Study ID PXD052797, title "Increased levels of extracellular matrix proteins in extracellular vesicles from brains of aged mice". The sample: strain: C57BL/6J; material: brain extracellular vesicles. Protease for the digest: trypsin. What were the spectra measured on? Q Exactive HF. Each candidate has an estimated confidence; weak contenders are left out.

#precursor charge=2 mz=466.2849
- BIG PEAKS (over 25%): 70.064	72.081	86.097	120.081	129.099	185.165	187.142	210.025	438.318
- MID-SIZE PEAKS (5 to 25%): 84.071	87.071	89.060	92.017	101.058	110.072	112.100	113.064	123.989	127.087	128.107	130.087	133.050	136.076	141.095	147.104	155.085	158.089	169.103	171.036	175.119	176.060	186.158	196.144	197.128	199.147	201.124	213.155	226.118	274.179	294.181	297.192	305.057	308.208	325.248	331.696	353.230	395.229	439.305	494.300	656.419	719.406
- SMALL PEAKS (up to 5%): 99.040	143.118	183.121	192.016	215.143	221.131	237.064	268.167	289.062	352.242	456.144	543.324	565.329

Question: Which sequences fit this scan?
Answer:
* VLGPAVTFK (high)

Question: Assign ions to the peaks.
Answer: {"86.097": "immonium L/I", "185.165": "a2", "72.081": "immonium V", "120.081": "immonium F", "70.064": "immonium P", "395.229": "y3", "226.118": "int(GPA)", "130.087": "y1-NH3", "294.181": "y2", "719.406": "y7", "331.696": "y6^2+", "494.300": "y4", "268.167": "int(LGP)", "565.329": "y5"}

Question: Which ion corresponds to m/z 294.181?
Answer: The peak at m/z 294.181 comes from y2, that is, the last 2 residues (FK), charge 1+.

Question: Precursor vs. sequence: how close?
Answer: We calculate m/z 466.2842, so the error is +1.5 ppm.